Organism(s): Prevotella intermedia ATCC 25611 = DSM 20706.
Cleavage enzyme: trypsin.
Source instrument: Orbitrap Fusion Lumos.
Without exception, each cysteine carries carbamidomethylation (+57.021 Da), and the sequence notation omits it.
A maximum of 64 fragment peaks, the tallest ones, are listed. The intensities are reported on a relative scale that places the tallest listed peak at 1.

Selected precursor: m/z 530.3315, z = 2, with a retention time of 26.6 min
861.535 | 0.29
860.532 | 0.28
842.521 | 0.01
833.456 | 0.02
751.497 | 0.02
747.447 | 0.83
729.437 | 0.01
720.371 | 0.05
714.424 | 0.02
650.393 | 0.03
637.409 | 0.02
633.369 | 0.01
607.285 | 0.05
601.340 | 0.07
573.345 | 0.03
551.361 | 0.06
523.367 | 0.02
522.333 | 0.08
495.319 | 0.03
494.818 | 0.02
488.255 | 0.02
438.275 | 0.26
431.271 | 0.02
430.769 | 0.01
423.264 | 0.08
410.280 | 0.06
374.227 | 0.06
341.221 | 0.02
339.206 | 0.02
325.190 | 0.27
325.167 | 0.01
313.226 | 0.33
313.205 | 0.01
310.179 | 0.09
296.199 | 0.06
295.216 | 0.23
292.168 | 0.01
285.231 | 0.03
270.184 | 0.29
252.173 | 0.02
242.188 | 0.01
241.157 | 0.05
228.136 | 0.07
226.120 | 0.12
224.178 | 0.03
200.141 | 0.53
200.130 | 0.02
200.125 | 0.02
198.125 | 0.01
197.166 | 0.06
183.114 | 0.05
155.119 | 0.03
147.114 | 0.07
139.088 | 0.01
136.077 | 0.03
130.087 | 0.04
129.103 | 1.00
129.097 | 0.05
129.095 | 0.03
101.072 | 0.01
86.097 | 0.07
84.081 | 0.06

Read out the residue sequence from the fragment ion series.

Precursor m/z 530.3315, charge 2+, neutral mass 1058.648 Da.

Stepping through the y ions from the C-terminus, beginning from water plus a proton (19.018):
y1 147.114: +128.096 = K
y2 310.179: +163.065 = Y
y3 423.264: +113.085 = L/I
y4 522.333: +99.069 = V
y5 650.393: +128.060 = Q
y6 747.447: +97.054 = P
y7 860.532: +113.085 = L/I
Taking the last y ion from MH+ leaves 199.12 = a gap (could be A + K, in either order)

b fragments, read from the N-terminus, starting with one proton (1.007):
b2 200.141: +199.134 = a gap (could be A + K, in either order)
b3 313.226: +113.085 = L/I
b4 410.280: +97.054 = P
b6 637.409: +227.129 = a gap (could be A + R, or L/I + N, or Q + V, in either order)
Gap from the last b ion to MH+ - H2O: 404.24 = a stretch of undetermined residues

Putting the steps together: {199.134}LPQVLYK. This is not a full sequence. Leu and Ile weigh the same, so both are written L.

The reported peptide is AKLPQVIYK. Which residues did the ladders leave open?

199.134 Da is AK, whose residues add up to 199.132.
The whole peptide comes to 1058.649 Da, against 1058.648 measured.

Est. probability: 0.99
Ion assignments: 147.114: y1; 310.179: y2; 423.264: y3; 522.333: y4; 650.393: y5; 747.447: y6; 374.227: y6 2+; 860.532: y7; 430.769: y7 2+; 494.818: y8 2+; 200.141: b2; 313.226: b3; 410.280: b4; 637.409: b6; 129.103: y1-H2O; 130.087: y1-NH3; 292.168: y2-H2O; 633.369: y5-NH3; 183.114: b2-NH3; 295.216: b3-H2O; 296.199: b3-NH3; 285.231: a3; 198.125: internal PQ-CO; 226.120: internal PQ; 242.188: internal KL; 325.190: internal PQV; 339.206: internal LPQ; 438.275: internal LPQV; 601.340: internal PQVIY; 84.081: K-NH3 immonium; 86.097: L/I immonium; 101.072: Q immonium; 136.077: Y immonium; 861.535: y7 isotope
Probably co-isolated: LNIINSGSSR [z=2] - 228.136: b2; 341.221: b3; 607.285: y6; 720.371: y7; 833.456: y8